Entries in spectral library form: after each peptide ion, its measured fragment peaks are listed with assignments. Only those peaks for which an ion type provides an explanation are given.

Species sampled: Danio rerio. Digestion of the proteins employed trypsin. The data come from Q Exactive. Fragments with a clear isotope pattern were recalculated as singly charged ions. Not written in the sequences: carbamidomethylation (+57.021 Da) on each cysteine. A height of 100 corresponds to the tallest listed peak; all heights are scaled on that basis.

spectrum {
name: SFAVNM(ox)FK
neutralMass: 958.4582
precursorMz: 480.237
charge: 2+
peak | Peak m/z | Abund | label
1 | 120.081 | 38 | immonium F
2 | 129.102 | 26 | y(1)-H2O
3 | 130.086 | 18 | y(1)-NH3
4 | 147.113 | 30 | y(1)
5 | 207.113 | 100 | a(2)
6 | 235.107 | 23 | b(2)
7 | 294.181 | 6 | y(2)
8 | 555.256 | 6 | y(4)
9 | 590.327 | 6 | y(5)-CH4SO
10 | 654.329 | 8 | y(5)
11 | 661.364 | 26 | y(6)-CH4SO
12 | 725.365 | 19 | y(6)
}
Est. probability: 0.99

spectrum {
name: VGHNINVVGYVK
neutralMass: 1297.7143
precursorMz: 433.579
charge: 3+
peak | Peak m/z | Abund | label
1 | 110.072 | 20 | immonium H
2 | 129.102 | 42 | a(2)
3 | 130.086 | 17 | y(1)-NH3
4 | 136.076 | 100 | immonium Y
5 | 147.112 | 44 | y(1)
6 | 167.094 | 4 | internal-GH-CO
7 | 193.097 | 12 | internal-GY-CO
8 | 195.088 | 8 | internal-GH
9 | 221.093 | 11 | internal-GY
10 | 228.135 | 11 | internal-NI
11 | 246.181 | 26 | y(2)
12 | 294.157 | 10 | b(3)
13 | 309.651 | 9 | b(6)-NH3^2+
14 | 318.167 | 6 | b(6)^2+
15 | 320.161 | 16 | internal-VGY
16 | 408.196 | 12 | b(4)
17 | 466.264 | 75 | y(4)
18 | 521.279 | 7 | b(5)
19 | 565.333 | 59 | y(5)
20 | 618.298 | 11 | b(6)-NH3
21 | 635.327 | 46 | b(6)
22 | 717.375 | 9 | b(7)-NH3
23 | 734.398 | 22 | b(7)
}
Est. probability: 0.99